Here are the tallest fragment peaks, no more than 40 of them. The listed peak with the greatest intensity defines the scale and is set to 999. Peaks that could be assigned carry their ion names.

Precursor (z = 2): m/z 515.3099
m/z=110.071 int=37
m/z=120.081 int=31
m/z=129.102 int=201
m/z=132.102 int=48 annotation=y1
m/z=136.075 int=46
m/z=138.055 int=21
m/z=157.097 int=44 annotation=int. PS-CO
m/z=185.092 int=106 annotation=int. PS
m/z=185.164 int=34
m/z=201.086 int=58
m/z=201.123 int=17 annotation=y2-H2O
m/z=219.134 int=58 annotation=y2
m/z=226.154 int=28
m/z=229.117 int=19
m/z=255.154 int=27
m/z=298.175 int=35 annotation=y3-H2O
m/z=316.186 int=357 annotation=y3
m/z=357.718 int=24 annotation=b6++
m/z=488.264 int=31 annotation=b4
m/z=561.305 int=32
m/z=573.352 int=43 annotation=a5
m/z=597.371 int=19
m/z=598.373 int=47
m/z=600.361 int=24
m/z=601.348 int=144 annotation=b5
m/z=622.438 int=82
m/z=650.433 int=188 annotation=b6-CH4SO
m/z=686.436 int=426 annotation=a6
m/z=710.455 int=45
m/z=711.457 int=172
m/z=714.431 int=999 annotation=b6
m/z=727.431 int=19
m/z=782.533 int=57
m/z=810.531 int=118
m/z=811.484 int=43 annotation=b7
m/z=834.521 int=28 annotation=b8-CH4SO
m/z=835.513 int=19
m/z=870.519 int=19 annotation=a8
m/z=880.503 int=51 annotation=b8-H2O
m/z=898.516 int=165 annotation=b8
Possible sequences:
  AM[Oxidation]LRLIPSL (99%)
Modified residues: oxidation on M2
Formula: C46H84N12O12S
Theoretical neutral mass: 1028.6052 Da
Share of listed intensity explained: 71%
Bond coverage: 5 of 8
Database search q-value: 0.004
Protein match: Cytoplasmic dynein 1 heavy chain 1 (DYNC1H1, Q14204)
Protein positions: 2754-2762
Precursor neutral mass: 1028.605 Da

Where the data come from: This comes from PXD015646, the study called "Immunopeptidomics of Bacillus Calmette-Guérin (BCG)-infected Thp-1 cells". Conditions of this sample: organism: Homo sapiens infected with Mycobacterium bovis BCG; strain: THP-1; material: macrophage-like cells (PMA-differentiated); treatment: infection with BCG-GFP; extract: HLA class I-bound peptides (W6/32 immunoprecipitation); fraction: pooled even HPLC fractions. Digestion enzyme: none used. The measurements were made on Orbitrap Fusion Lumos.